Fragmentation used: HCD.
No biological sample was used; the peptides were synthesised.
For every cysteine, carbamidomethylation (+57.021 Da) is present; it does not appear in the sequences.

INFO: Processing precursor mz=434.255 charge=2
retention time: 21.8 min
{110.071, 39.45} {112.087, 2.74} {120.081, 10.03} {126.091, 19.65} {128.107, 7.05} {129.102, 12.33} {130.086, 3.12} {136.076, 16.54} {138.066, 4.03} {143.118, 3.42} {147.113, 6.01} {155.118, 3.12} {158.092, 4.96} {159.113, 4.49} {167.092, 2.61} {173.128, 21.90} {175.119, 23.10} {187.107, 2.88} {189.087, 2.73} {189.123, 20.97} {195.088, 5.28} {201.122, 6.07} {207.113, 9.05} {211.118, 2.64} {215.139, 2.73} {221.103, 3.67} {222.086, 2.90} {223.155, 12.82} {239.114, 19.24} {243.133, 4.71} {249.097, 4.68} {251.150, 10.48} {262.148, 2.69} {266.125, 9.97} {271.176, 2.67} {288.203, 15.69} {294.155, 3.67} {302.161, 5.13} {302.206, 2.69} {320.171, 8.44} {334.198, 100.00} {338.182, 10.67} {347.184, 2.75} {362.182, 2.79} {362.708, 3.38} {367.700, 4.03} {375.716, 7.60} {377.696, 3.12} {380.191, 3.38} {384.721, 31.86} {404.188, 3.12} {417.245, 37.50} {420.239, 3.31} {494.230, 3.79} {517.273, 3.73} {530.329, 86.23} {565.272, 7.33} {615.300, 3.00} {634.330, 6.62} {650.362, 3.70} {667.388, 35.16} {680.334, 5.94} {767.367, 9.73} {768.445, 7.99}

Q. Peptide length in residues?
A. Length: 7 residues.

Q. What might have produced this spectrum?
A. VTHIEIR
How sure: confident

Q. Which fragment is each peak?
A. 110.07 Imm-H | 112.09 Imm-R-17 | 158.09 y1-17 | 173.13 a2 | 175.12 y1 | 201.12 b2 | 211.12 internal TH-28 | 215.14 internal IE-28 | 221.10 internal TH-18 | 223.16 internal HI-28 | 239.11 internal TH | 243.13 internal IE | 251.15 internal HI | 271.18 y2-17 | 288.20 y2 | 320.17 b3-18 | 334.20 y5(2+) | 338.18 b3 | 362.18 internal HIE-18 | 375.72 y6-18(2+) | 380.19 internal HIE | 384.72 y6(2+) | 417.25 y3 | 530.33 y4 | 650.36 y5-17 | 667.39 y5